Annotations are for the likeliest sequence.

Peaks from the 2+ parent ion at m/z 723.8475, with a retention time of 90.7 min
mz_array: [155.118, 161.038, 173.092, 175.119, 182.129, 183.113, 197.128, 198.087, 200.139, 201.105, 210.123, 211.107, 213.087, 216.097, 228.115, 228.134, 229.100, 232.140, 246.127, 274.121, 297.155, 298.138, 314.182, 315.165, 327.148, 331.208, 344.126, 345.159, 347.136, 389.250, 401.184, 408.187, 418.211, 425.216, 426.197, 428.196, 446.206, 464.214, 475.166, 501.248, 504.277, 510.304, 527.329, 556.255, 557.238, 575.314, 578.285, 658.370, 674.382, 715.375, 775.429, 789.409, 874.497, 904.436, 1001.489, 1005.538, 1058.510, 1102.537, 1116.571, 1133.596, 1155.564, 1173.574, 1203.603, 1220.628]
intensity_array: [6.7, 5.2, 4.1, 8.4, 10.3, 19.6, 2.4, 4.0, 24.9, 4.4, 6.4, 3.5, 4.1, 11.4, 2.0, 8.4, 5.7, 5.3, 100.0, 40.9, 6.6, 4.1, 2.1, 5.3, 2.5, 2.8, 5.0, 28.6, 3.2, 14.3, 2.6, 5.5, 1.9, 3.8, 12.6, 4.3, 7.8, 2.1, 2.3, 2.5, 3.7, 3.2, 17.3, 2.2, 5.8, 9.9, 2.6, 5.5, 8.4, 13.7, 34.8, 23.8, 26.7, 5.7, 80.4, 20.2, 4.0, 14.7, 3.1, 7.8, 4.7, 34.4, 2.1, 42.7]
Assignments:
y1	175.119
y2	232.140
y3	331.208
y5	527.329
y6	658.370
y7	789.409
y8	904.436
y9	1001.489
y9 2+	501.248
y10	1102.537
y11	1173.574
b2	274.121
b3	345.159
b4	446.206
y3-NH3	314.182
y5-NH3	510.304
y11-H2O	1155.564
y11-H2O 2+	578.285
b3-H2O	327.148
b4-H2O	428.196
a2	246.127
a4	418.211
int(AT)	173.092
int(PV)	197.128
int(MP-CO)	201.105
int(PD)	213.087
int(MP)	229.100
int(PDM)	344.126
int(PDMM)	475.166
Plausible peptides:
1. C[Carbamidomethyl]IATPDMMPVVGR 0.99
PTMs: carbamidomethylation on C1
Molecular formula: C60H103N17O18S3
Intensity explained: 55%
Backbone bonds with an ion: 10 of 12
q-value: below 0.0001
Protein's organism: Ruegeria pomeroyi
Measured neutral mass: 1445.680 Da
Residues whose order the peaks leave open: C1-I2, P9-V10
Probable co-eluting peptide: QVSQMVTVADLTR (2+), giving b2 228.134, b3 315.165, y3 389.250, y4 504.277, y5 575.314, y6 674.382, y7 775.429, y8 874.497, y9 1005.538, y10 1133.596, y11 1220.628

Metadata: The study covers Alteromonas macleodii and Ruegeria pomeroyi DSS-3. Experimental condition: strain: DSS-3; material: cells; medium: acetate. Digestion was done with trypsin. Mass spectrometer: Orbitrap Fusion.